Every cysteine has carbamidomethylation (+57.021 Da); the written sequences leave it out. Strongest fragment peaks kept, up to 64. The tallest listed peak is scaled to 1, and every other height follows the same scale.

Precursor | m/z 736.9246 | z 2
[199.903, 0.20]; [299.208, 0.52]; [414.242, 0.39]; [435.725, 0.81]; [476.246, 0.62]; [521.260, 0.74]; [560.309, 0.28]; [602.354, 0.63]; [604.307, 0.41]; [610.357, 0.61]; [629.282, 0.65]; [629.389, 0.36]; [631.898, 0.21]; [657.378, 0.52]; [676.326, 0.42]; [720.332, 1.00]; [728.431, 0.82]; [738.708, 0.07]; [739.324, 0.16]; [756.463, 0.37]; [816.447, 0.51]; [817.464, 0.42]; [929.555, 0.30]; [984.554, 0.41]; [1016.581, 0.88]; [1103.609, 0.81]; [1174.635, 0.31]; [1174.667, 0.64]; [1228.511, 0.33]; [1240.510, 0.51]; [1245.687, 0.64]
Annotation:
476.246  y4
604.307  y5 +Q
816.447  y7 +VL
929.555  y8 +L
1016.581  y9 +S
1103.609  y10 +S
1174.635  y11 +A
1245.687  y12 +A
299.208  b3 +KVA
756.463  b8
Top candidate: KVAASSLVLQDVSR (confidence 99%)
Calculated mass: 1471.8358 Da
Precursor mass error: -0.8 ppm
Explained intensity: 35%
Backbone bonds with an ion: 9 of 13
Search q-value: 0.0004
Taxon: Chlamydomonas reinhardtii
Neutral mass: 1471.835 Da

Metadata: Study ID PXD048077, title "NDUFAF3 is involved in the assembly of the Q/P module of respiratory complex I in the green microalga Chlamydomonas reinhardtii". Species: Chlamydomonas reinhardtii. Sample conditions: material: purified mitochondria; extract: immunoprecipitation eluate. The enzyme used for digestion was trypsin. Run on Q Exactive.